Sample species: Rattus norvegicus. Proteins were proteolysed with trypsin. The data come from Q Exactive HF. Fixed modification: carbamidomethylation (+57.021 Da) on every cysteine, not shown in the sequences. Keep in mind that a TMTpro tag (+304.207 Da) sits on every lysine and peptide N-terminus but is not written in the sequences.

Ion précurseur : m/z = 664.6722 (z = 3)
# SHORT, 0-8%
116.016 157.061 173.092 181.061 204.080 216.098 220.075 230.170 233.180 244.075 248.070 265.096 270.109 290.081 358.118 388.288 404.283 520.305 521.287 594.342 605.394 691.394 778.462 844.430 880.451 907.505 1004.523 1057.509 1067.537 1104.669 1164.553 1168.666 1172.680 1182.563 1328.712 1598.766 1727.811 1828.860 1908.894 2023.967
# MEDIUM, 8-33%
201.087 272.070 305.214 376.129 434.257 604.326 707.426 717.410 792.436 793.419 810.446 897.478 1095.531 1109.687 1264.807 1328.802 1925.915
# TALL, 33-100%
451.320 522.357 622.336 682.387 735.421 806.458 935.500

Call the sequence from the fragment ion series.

Precursor (3+) at m/z 664.6722: neutral mass 1990.995 Da.

y series | from C-terminus | start H2O + H+ (19.018):
y1 451.320: +432.302 = K(+304.21)
y2 522.357: +71.037 = A
y3 682.387: +160.030 = C(+57.02)
y4 810.446: +128.059 = Q
y5 897.478: +87.032 = S
y6 1057.509: +160.031 = C(+57.02)
Difference between MH+ and the last y ion: 934.49 = an open gap

Take a proton (1.007) as the start and read the b series from the N-terminus:
b1 434.257: +433.250 = E with the terminal +304.21
b2 521.287: +87.030 = S
b3 622.336: +101.049 = T
b4 735.421: +113.085 = L/I
b5 806.458: +71.037 = A
b6 935.500: +129.042 = E
b7 1095.531: +160.031 = C(+57.02)
b8 1182.563: +87.032 = S

matched_peptide = ESTLAECSQCAK; calculated_mass = 1990.995 Da. The steps do not tell L from I, so the letters chosen there are not shown by the ladders.

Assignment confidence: 0.99
Ions assigned:
* 735.421 = b4
* 806.458 = b5
* 682.387 = y3
* 935.500 = b6
* 522.357 = y2
* 451.320 = y1
* 622.336 = b3
* 717.410 = b4-H2O
* 604.326 = b3-H2O
* 897.478 = y5
* 793.419 = y4-NH3
* 810.446 = y4
* 707.426 = a4
* 201.087 = int AE
* 1095.531 = b7
* 434.257 = b1
* 792.436 = y4-H2O
* 272.070 = int EC-H2O
* 376.129 = int CSQ
* 305.214 = tag ion
* 216.098 = int SQ
* 907.505 = a6
* 521.287 = b2
* 358.118 = int CSQ-H2O
* 1182.563 = b8
* 1067.537 = a7
* 880.451 = y5-NH3
* 1057.509 = y6
* 594.342 = a3
* 248.070 = int CS
* 778.462 = a5
* 290.081 = int EC
* 1164.553 = b8-H2O
* 220.075 = int CS-CO
* 173.092 = int AE-CO